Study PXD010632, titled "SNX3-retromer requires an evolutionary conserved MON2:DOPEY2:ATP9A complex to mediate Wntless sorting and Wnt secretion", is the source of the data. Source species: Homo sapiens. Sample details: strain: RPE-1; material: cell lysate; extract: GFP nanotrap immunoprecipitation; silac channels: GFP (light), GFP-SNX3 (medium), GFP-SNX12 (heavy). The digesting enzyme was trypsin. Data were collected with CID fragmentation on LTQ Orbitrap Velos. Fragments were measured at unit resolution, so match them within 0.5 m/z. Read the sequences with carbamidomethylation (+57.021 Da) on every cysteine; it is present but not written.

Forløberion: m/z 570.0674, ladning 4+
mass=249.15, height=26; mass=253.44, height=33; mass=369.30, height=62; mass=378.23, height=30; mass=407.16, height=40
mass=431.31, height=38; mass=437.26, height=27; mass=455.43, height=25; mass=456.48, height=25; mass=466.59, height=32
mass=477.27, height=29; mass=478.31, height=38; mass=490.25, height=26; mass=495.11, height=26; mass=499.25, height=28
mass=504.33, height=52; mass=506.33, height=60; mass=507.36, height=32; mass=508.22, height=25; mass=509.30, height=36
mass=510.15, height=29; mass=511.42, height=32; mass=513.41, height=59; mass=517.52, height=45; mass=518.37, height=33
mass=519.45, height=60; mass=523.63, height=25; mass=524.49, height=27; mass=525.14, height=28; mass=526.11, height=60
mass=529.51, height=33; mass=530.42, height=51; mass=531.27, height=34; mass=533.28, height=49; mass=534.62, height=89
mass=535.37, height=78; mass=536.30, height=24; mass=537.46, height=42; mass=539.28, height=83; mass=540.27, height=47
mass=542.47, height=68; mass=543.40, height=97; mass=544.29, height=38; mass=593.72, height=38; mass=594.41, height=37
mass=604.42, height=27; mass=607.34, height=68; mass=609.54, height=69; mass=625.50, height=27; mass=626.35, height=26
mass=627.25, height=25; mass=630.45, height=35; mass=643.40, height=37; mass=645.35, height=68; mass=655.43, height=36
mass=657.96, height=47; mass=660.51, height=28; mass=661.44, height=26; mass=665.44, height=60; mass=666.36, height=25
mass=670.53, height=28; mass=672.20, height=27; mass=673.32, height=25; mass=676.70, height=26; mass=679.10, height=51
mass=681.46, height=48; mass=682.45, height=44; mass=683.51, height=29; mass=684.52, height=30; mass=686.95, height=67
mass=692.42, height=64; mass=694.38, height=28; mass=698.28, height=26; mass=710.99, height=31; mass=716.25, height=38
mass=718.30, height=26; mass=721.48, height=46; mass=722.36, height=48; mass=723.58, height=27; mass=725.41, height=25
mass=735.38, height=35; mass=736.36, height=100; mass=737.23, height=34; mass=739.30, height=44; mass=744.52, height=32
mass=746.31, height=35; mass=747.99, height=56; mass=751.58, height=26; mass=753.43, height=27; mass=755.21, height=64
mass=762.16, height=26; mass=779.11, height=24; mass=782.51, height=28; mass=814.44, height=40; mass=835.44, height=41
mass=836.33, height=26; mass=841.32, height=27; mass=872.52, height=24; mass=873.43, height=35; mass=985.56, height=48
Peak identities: {"369.30": "y3", "506.33": "y4", "537.46": "b10^2", "607.34": "y5", "665.44": "b12^2", "718.30": "y6-H2O", "721.48": "b7", "735.38": "y12^2", "736.36": "y6", "737.23": "y6 isotope", "779.11": "y13^2", "814.44": "y14^2", "835.44": "y7", "836.33": "y7 isotope"}
Interpretation: ALEK[Label:13C(6)15N(2)]EAASEK[Label:13C(6)15N(2)]QQLVETHLAR[Label:13C(6)15N(4)]
Confidence: very high
Alternative assignments: none
Error: +3.1 ppm
Bonds covered: 10 of 19
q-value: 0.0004
Source protein: Amyloid beta precursor like protein 2 (APLP2, Q06481)
Protein positions: 440-459
Measured neutral mass: 2276.240 Da
Stretches of unproven order: A1-A6, E9-K10, L18-R20